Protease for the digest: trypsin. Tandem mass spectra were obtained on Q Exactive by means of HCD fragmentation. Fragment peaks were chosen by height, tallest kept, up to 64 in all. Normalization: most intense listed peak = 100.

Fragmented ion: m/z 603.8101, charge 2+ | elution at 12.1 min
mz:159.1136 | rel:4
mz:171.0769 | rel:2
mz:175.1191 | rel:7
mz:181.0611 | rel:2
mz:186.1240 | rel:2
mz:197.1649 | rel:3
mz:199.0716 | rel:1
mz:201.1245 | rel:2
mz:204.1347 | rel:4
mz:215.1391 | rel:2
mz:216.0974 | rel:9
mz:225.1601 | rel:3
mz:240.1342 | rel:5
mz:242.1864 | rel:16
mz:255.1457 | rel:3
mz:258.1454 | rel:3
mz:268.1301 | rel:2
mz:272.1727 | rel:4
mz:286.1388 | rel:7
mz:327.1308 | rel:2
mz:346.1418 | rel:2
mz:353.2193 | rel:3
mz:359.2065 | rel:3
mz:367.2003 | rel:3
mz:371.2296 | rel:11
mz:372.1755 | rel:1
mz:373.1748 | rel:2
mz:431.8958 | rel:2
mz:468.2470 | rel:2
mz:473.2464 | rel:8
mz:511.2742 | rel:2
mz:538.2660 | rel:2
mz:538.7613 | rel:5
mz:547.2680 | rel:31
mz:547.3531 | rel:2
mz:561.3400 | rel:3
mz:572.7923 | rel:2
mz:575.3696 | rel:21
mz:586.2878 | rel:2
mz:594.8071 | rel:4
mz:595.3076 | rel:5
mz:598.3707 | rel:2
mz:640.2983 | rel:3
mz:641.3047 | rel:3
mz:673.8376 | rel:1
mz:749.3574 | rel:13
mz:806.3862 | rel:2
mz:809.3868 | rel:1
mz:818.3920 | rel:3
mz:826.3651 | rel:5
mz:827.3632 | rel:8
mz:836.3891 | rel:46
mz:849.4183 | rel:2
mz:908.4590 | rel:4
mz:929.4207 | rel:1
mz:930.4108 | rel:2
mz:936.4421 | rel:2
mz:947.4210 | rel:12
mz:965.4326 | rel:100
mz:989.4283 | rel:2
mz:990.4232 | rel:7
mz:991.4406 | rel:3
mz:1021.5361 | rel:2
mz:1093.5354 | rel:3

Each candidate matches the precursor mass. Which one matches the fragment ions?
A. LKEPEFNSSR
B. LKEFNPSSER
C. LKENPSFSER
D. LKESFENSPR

Best fit: D
b and y ions matched in the spectrum: 8 for A, 7 for B, 8 for C and 11 for D.

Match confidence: 0.99
Fragment ions:
y1 +R: 175.1191
y2 +P: 272.1727
y3 +S: 359.2065
y4 +N: 473.2464
y6 +FE: 749.3574
y7 +S: 836.3891
y8 +E: 965.4326
y9 +K: 1093.5354
y9++: 547.2680
b2 +LK: 242.1864
b3 +E: 371.2296
y2-NH3: 255.1457
y8-H2O: 947.4210
y9-H2O++: 538.2660
b2-NH3: 225.1601
b3-H2O: 353.2193
precursor-H2O++: 594.8071
internal KE-H2O: 240.1342
internal KE: 258.1454
precursor-H2O++ 13C: 595.3076